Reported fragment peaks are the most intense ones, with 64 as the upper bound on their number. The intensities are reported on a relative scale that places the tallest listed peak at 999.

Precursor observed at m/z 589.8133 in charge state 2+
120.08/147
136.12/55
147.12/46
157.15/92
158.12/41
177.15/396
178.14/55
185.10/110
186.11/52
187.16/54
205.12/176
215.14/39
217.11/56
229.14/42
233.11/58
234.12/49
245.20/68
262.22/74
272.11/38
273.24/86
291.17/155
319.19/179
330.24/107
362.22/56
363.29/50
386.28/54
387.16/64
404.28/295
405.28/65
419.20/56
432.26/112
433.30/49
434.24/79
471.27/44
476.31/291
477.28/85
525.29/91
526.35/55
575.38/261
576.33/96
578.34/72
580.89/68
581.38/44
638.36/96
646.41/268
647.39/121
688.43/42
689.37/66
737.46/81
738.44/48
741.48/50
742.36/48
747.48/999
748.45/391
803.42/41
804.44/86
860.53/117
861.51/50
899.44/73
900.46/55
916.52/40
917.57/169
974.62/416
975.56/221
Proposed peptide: GFGGITAVGQGSK [very high, 99%]
Modified residues: none | Formula: C51H83N15O17 | Calculated mass: 1177.6091 Da | Precursor mass error: +2.5 ppm | Explained intensity: 70% | Backbone bonds with an ion: 10 of 12 | Protein match: Probable cytosol aminopeptidase (pepA, A9A408)
Matched peaks:
120.08  immonium F
147.12  y1
177.15  a2
187.16  b2-H2O
205.12  b2
217.11  y2-NH3
262.22  b3
273.24  y3-H2O
291.17  y3
319.19  b4
404.28  a5
419.20  y4
432.26  b5
476.31  y5
477.28  y5 13C
575.38  y6
576.33  y6 13C
580.89  precursor-H2O++
646.41  y7
647.39  y7 13C
747.48  y8
748.45  y8 13C
860.53  y9
861.51  y9 13C
917.57  y10
974.62  y11
975.56  y11 13C

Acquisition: Taxonomy: Nitrosopumilus maritimus SCM1. Sample details: strain: SCM1; material: whole cells; medium: trace metal clean medium with 1 mM ammonia. The sample was digested using trypsin. The experiment used Orbitrap Fusion as its mass spectrometer. Expect fragment mass errors of up to 0.5 m/z.